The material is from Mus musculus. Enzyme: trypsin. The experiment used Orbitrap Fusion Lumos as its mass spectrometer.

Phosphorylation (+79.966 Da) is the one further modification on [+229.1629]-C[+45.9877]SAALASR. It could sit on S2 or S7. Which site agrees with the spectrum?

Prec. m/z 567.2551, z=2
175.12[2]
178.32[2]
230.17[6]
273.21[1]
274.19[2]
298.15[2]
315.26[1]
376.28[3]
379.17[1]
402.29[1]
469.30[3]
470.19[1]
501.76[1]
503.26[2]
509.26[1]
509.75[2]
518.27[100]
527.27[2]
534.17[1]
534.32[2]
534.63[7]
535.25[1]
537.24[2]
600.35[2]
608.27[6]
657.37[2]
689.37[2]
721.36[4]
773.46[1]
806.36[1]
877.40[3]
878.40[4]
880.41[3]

When tested against b3 at 537.24, b4 at 608.27 and b5 at 721.36, the placement at S7 holds and the placement at S2 does not. It sits on S7: [+229.1629]-C[+45.9877]SAALAS[+79.9663]R.

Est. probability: 99%
Fragment matches:
  175.12 y1
  230.17 whole tag
  379.17 b1
  518.27 precursor-H3PO4++
  537.24 b3
  608.27 b4
  657.37 y7-H3PO4
  721.36 b5